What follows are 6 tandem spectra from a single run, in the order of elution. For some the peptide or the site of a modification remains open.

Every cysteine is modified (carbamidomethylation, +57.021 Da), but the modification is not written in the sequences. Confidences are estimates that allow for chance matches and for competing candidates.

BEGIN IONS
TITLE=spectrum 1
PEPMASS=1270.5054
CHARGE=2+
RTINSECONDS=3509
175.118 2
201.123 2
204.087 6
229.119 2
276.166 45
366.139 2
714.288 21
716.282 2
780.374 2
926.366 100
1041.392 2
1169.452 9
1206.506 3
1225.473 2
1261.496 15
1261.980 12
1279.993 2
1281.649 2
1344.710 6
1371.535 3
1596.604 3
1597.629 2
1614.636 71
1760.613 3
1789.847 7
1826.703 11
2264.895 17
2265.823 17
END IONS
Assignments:
175.118 → y1
201.123 → a2
229.119 → b2
276.166 → y2
714.288 → y5
780.374 → b7
926.366 → y7
1041.392 → y8
1169.452 → y10
1261.496 → precursor-18(2+)
1261.980 → precursor-17(2+)
1614.636 → b15
1760.613 → y15
1826.703 → b17
Interpretation: EVVSLTEACCAEGADPDCYDTR and a sodium ion in place of a proton (+21.982 Da), position not fixed by the fragments
Match confidence: 40%

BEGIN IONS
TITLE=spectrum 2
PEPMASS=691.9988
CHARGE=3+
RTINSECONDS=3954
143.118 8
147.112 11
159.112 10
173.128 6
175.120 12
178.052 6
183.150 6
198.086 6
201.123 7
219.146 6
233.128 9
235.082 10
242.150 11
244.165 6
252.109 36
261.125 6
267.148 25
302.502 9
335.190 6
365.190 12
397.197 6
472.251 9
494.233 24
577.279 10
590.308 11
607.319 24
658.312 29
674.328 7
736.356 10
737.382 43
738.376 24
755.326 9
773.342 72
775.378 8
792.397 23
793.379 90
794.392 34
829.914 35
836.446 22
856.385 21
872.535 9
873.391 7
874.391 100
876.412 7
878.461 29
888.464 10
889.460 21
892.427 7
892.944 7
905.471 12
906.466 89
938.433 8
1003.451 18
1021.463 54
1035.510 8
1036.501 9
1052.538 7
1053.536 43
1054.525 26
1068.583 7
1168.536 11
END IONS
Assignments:
147.112 → y1
235.082 → b2-17
252.109 → b2
335.190 → y3
365.190 → b3
397.197 → b7(2+)
472.251 → y4
494.233 → b4
607.319 → b5
658.312 → y6
736.356 → b6
755.326 → y7-18
773.342 → y7
775.378 → b7-18
793.379 → b7
856.385 → y8-18
874.391 → y8
888.464 → b8-18
906.466 → b8
1003.451 → y9-18
1021.463 → y9
1035.510 → b9-18
1036.501 → b9-17
1053.536 → b9
1168.536 → y10
Interpretation: NHLQ(+0.98)LEGLFFTN(+0.98)GEHTSK
Match confidence: 98%
Formula: C92H136N24O31 | Monoisotopic mass: 2072.9803 Da | Share of listed intensity explained: 60% | Order not shown by the fragments: N1-H2, G13-E14, T16-S17

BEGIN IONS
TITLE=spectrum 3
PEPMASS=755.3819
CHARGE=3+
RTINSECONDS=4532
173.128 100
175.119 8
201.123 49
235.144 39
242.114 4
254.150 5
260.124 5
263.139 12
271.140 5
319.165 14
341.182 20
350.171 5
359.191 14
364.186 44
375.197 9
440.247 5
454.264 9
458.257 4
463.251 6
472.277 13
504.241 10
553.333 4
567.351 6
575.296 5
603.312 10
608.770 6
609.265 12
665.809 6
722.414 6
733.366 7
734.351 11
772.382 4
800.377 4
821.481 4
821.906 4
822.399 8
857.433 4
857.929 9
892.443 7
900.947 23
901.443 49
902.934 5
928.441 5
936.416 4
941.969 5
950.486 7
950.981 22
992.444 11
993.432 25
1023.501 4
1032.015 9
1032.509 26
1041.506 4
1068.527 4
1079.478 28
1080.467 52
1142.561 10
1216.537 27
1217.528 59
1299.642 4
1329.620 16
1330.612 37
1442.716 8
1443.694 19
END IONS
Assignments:
173.128 → a2
175.119 → y1
201.123 → b2
235.144 → internal YV-28
242.114 → internal SAT-18
260.124 → internal SAT
263.139 → internal YV
350.171 → internal YVS
359.191 → internal VSAT
364.186 → b3
375.197 → y3
463.251 → b4
504.241 → y4
603.312 → y5
609.265 → y11(2+)
665.809 → y12(2+)
734.351 → y6
822.399 → y15(2+)
857.929 → y16(2+)
892.443 → y17-18(2+)
901.443 → y17(2+)
936.416 → y8
941.969 → y18-18(2+)
950.981 → y18(2+)
993.432 → y9
1023.501 → y19-18(2+)
1032.509 → y19(2+)
1080.467 → y10
1217.528 → y11
1330.612 → y12
1443.694 → y13
Interpretation: SLYVSATVILHSGSDMVQ(+0.98)AER
Match confidence: 99%
Formula: C97H158N26O34S | Monoisotopic mass: 2263.1154 Da | Share of listed intensity explained: 70% | Order not shown by the fragments: S1-L2, T7-V8, S14-D15, A19-E20

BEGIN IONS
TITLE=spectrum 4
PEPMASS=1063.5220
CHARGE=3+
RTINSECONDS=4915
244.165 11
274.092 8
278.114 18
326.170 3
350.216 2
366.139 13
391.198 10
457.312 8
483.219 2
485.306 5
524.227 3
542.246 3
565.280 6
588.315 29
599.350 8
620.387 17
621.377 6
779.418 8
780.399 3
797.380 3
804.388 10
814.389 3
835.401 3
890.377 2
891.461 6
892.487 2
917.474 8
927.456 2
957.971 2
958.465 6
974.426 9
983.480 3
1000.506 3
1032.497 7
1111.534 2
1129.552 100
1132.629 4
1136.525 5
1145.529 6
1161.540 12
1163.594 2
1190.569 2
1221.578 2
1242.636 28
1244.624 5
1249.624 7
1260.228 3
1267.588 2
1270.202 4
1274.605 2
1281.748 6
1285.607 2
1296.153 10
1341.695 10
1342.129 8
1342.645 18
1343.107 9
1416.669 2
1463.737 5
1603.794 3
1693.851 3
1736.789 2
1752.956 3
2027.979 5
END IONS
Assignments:
326.170 → internal IPD
457.312 → a4
485.306 → b4
542.246 → internal PDISE
565.280 → y10(2+)
588.315 → y5
804.388 → y7
917.474 → y8
1032.497 → y9
1111.534 → y10-18
1129.552 → y10
1242.636 → y11
1341.695 → y12
1603.794 → y14
Interpretation: KKEVYM(+15.99)P(+15.99)SSIFQDDFVIPDISEPGTWK
Match confidence: 35%

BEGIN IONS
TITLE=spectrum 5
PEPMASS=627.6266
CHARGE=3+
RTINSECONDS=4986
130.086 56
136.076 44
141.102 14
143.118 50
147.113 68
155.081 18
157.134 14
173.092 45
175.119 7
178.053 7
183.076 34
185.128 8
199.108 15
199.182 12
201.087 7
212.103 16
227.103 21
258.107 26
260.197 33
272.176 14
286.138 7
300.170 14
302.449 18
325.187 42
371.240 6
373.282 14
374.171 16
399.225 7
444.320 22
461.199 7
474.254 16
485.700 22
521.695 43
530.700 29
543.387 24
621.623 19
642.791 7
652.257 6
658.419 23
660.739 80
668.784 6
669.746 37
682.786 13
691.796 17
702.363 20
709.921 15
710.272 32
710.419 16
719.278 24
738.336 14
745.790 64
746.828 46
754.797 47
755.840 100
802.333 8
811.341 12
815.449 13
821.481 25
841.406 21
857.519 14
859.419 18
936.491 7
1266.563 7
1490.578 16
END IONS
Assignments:
130.086 → y1-17
136.076 → immonium Y
147.113 → y1
157.134 → internal AL-28
173.092 → a2
183.076 → b2-18
185.128 → internal AL
201.087 → b2
258.107 → b3
260.197 → y2
286.138 → internal DVA
373.282 → y3
399.225 → internal DVAL
444.320 → y4
543.387 → y5
621.623 → precursor-18(3+)
658.419 → y6
746.828 → y12-18(2+)
755.840 → y12(2+)
821.481 → y7
936.491 → y8
1490.578 → b13-18
Interpretation: EAGIPEFYDYDVALIK and a calcium ion in place of two protons (+37.947 Da), position not fixed by the fragments
Match confidence: 90%

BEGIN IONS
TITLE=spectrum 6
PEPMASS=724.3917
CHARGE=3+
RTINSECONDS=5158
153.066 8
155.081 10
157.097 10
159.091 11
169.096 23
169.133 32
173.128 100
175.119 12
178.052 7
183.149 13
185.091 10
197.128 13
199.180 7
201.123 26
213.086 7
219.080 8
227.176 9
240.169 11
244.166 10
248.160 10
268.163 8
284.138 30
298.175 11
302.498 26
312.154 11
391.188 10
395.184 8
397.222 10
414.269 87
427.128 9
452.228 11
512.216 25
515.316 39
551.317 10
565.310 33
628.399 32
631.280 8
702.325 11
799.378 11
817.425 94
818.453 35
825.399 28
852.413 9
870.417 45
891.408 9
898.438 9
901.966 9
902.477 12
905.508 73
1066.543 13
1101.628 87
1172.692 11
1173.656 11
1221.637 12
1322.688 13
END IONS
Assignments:
155.081 → internal PG
159.091 → immonium W
169.096 → internal PA
169.133 → internal PV-28
173.128 → a2
197.128 → internal PV
201.123 → b2
219.080 → internal M(+15.99)A
268.163 → internal APV
284.138 → internal PW
298.175 → b3
397.222 → internal PWL
414.269 → y4
452.228 → internal PAPW
515.316 → y5
551.317 → y10(2+)
565.310 → internal PAPWL
628.399 → y6
702.325 → internal PWLSM(+15.99)A
905.508 → y8
1101.628 → y10
Interpretation: SLPAPWLSM(+15.99)APVSW(+3.99)ITPGLK
Match confidence: 30%
Lower-ranked matches: SLPAPW(+15.99)LSMAPVSW(+3.99)ITPGLK (10%)

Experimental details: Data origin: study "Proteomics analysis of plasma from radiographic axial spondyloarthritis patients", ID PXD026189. Taxon: Homo sapiens. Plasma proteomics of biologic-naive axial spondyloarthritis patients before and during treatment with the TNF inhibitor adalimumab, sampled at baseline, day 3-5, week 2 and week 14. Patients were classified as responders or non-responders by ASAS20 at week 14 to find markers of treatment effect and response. Sample details: material: depleted plasma; treatment: adalimumab; clinical group: axial spondyloarthritis, responder. Cleavage enzyme: trypsin. Mass spectrometer: Q Exactive HF.